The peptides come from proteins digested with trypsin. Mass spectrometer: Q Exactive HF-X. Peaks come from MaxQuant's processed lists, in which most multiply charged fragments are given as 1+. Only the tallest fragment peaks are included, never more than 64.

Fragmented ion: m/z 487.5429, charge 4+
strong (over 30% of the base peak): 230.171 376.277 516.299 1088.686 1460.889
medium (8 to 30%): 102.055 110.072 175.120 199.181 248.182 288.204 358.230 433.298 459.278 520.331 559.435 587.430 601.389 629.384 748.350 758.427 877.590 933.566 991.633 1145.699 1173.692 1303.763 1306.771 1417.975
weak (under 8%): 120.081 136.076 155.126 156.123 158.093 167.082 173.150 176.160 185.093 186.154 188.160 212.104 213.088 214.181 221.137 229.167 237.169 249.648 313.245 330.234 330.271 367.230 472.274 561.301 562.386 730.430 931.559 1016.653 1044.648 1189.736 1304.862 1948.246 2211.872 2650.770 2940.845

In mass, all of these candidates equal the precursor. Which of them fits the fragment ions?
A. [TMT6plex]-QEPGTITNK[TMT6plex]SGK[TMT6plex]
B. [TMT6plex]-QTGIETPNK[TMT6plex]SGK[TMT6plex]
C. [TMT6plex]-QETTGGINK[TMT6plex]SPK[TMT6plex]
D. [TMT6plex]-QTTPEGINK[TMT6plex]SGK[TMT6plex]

Choice B, [TMT6plex]-QTGIETPNK[TMT6plex]SGK[TMT6plex]. Matched fragment ions of the b and y series: 7 for A, 12 for B, 5 for C and 7 for D.

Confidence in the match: near certain, 99%
Ion assignments:
y1	376.277
y2	433.298
y3	520.331
y4	877.590
y5	991.633
y6	1088.686
y7	1189.736
b1	358.230
b2	459.278
b3	516.299
b4	629.384
b5	758.427
a1	330.234
a4	601.389
a5	730.430
imm(E)	102.055
whole tag	230.171